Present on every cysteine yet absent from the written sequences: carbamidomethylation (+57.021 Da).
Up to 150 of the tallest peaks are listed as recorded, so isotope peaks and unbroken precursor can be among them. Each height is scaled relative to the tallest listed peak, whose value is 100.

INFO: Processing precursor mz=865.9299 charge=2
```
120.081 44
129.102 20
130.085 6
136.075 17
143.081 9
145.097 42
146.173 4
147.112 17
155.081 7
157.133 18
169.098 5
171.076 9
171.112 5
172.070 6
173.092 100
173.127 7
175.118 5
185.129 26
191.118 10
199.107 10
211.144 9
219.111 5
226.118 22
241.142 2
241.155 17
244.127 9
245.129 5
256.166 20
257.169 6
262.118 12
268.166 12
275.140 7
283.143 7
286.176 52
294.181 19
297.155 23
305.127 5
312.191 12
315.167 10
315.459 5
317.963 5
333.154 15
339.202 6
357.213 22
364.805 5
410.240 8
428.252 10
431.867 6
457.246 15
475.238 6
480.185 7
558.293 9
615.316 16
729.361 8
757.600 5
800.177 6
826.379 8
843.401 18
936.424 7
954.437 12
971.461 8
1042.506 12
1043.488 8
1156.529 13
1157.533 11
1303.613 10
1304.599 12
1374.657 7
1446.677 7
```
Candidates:
- TALAAFNAQNNGTYFK: 0.99
Molecular formula: C78H115N21O24
Calculated monoisotopic mass: 1729.8424 Da
Mass error: +1.7 ppm
Matched intensity: 72%
Bonds covered: 14 of 15
Measured neutral mass: 1729.845 Da
Residues the ladder does not order: T1-A2
Peak labels:
imm F	120.081
y1-H2O	129.102
y1-NH3	130.085
imm Y	136.075
int AA	143.081
a2	145.097
y1	147.112
b2-H2O	155.081
int AL-CO	157.133
int NG	172.070
b2	173.092
int AL	185.129
int AF-CO	191.118
int AF	219.111
int ALA	256.166
int ALA+i	257.169
int FN	262.118
b3-H2O	268.166
b3	286.176
y2	294.181
int AFN	333.154
b4-H2O	339.202
b4	357.213
b5-H2O	410.240
b5	428.252
y3	457.246
y4	558.293
y5	615.316
y6	729.361
y7-NH3	826.379
y7	843.401
y8-NH3	954.437
y8	971.461
y9	1042.506
y10	1156.529
y10+i	1157.533
y11	1303.613
y12	1374.657

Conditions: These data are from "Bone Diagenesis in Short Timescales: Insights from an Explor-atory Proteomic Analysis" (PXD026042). Sample: Rattus rattus. The sample: material: limb bone; extract: acid-insoluble guanidine hydrochloride extract. Digestion was done with trypsin. Mass spectrometer used: Q Exactive HF.